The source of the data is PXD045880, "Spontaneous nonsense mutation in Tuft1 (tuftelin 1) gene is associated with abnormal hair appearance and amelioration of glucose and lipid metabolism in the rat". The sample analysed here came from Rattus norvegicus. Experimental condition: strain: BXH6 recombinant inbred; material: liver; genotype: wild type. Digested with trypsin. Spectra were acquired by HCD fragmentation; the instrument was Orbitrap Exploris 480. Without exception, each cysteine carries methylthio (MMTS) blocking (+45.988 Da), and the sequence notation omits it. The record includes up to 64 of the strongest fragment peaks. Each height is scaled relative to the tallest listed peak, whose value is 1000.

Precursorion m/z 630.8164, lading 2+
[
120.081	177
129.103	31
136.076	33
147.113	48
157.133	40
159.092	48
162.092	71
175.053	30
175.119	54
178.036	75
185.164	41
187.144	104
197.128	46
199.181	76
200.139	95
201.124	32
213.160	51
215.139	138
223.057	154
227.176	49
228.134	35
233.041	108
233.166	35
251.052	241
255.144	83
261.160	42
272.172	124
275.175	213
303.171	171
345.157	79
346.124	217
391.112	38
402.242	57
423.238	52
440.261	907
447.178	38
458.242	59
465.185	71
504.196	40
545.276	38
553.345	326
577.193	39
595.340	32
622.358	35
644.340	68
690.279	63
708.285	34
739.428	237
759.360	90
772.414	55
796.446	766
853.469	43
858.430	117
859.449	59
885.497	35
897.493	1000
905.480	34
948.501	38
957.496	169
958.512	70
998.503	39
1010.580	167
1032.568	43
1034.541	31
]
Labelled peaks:
| m/z | ion |
|---|---|
| 159.092 | immonium W |
| 175.119 | y1 |
| 187.144 | internal-TI-CO |
| 197.128 | internal-TI-H2O |
| 215.139 | internal-TI |
| 223.057 | a2 |
| 233.041 | b2-H2O |
| 251.052 | b2 |
| 255.144 | y2-NH3 |
| 272.172 | y2 |
| 345.157 | internal-TGW |
| 346.124 | b3-H2O |
| 423.238 | y4-NH3 |
| 440.261 | y4 |
| 447.178 | b4-H2O |
| 458.242 | internal-ITGW |
| 465.185 | b4 |
| 504.196 | b5-H2O |
| 553.345 | y5 |
| 690.279 | b6-H2O |
| 708.285 | b6 |
| 739.428 | y6 |
| 796.446 | y7 |
| 897.493 | y8 |
| 1010.580 | y9 |
Candidates, best first: {"CTITGWIPAPR": "secure"}
Mods: only the fixed ones | Cleavages seen: 8 of 10 | Protein: Complement factor H (Cfh, Q91YB6) | Measured neutral mass: 1259.618 Da | Residues the ladder does not order: C1-T2, P8-A9